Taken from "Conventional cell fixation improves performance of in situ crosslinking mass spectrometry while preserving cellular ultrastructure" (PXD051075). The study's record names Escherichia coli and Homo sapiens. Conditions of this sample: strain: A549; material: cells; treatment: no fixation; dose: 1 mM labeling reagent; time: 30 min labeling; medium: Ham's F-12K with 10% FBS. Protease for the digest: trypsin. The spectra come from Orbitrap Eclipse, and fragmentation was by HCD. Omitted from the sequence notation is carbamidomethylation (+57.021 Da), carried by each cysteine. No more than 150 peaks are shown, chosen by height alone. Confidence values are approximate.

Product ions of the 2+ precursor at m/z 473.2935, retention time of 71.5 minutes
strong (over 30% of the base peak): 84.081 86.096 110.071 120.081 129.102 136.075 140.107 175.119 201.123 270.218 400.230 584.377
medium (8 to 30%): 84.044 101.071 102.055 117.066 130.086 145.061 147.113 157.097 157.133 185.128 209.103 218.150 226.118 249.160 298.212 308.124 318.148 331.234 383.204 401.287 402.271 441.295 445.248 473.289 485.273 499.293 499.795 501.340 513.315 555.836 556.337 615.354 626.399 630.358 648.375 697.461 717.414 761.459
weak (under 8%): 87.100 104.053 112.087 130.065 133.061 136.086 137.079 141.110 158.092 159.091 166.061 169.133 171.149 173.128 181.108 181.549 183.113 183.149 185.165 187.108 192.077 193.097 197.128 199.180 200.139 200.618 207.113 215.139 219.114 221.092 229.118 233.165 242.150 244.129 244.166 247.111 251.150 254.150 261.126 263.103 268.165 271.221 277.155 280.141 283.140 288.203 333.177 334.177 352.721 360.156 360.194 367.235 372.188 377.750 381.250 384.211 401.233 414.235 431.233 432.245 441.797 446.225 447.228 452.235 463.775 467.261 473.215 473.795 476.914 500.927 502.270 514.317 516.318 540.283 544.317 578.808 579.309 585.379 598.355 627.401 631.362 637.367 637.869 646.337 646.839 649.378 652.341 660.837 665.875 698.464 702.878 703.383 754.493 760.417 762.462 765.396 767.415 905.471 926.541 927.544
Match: K(+56.03)LM(+15.99)VALAK (prob. 0.80) / (+56.03)-KLM(+15.99)VALAK (prob. 0.05)
The site of the modification is ambiguous.
Assignments, assuming the first: 86.096 imm(L/I), 129.102 y1-H2O, 270.218 a2, 84.081 imm(K-NH3), 201.123 y2-NH3, 584.377 y6-CH4SO, 147.113 y1, 648.375 y6, 157.133 a1, 218.150 y2, 130.086 y1-NH3, 441.295 parent-CH4SO 2+, 298.212 b2, 697.461 y7-CH4SO, 761.459 y7, 501.340 y5, 402.271 y4, 318.148 internal M(+15.99)VA, 445.248 b3, 331.234 y3, 615.354 b5, 431.233 internal LM(+15.99)VA, 544.317 b4, 585.379 y6-CH4SO isotope, 649.378 y6 isotope, 200.139 y2-H2O, 271.221 a2 isotope, 516.318 a4, 87.100 imm(L/I) isotope, 360.194 internal LM(+15.99)V, 441.797 parent-CH4SO 2+ isotope, 762.462 y7 isotope, 698.464 y7-CH4SO isotope, 104.053 imm(M), 381.250 b3-CH4SO